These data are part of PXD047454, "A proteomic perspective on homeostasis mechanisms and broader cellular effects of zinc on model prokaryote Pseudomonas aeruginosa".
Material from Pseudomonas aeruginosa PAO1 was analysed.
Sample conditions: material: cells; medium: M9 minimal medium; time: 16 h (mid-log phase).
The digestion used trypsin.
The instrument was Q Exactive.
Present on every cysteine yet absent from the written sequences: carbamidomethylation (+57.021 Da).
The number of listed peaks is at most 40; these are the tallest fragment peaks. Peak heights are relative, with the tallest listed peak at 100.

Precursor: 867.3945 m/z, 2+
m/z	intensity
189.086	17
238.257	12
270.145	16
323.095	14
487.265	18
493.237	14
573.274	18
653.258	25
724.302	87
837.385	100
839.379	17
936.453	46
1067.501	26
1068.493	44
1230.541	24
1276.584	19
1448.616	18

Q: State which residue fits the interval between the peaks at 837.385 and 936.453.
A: The peaks are 99.068 apart, matching valine (V) with residue mass 99.068.

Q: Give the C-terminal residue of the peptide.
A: R, arginine.

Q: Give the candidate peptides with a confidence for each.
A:
* TSVTDYMVIACGSSSR (prob. 0.99)

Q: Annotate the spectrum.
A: 493.237 is y5, 653.258 is y6, 724.302 is y7, 837.385 is y8, 936.453 is y9, 1067.501 is y10, 1230.541 is y11, 189.086 is b2, 270.145 is b3-H2O

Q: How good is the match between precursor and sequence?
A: Theoretical m/z = 867.3953, thus error = -0.9 ppm.